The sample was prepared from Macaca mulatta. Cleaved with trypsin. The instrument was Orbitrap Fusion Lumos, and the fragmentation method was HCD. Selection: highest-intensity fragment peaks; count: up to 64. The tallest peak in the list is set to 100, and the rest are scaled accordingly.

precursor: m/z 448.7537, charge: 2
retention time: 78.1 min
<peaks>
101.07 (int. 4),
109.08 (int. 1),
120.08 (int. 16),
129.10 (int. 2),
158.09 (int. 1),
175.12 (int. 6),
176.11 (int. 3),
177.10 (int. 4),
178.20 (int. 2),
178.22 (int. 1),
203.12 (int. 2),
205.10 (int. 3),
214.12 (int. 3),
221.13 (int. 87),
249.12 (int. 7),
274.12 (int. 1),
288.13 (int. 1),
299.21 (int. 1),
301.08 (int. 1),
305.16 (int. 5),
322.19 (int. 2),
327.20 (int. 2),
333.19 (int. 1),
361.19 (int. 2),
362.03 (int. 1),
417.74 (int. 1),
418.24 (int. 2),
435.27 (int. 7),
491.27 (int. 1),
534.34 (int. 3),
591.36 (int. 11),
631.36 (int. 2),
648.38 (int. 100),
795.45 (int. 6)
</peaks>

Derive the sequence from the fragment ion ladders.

The precursor m/z of 448.7537 at charge 2+ translates to a neutral mass of 895.493 Da.

Reading the y ions from the C-terminus, with water plus a proton (19.018) as the start:
y1 175.12: +156.10 = R
y2 322.19: +147.07 = F
y3 435.27: +113.08 = L/I
y4 534.34: +99.07 = V
y5 591.36: +57.02 = G
y6 648.38: +57.02 = G
y7 795.45: +147.07 = F
Spacing between the final y ion and MH+: 101.05 = T

Match: TFGGVIFR, calculated mass 895.492 Da. The mass differences alone cannot distinguish L from I.

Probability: 99%
Assigned peaks: 175.12 = y1+ | 322.19 = y2+ | 435.27 = y3+ | 534.34 = y4+ | 591.36 = y5+ | 648.38 = y6+ | 795.45 = y7+ | 249.12 = b2+ | 158.09 = y1-NH3+ | 305.16 = y2-NH3+ | 418.24 = y3-NH3+ | 631.36 = y6-NH3+ | 288.13 = b3-H2O+ | 221.13 = a2+ | 177.10 = internal-FG-CO | 205.10 = internal-FG | 214.12 = internal-GGV | 327.20 = internal-GGVI | 361.19 = internal-FGGV | 120.08 = F immonium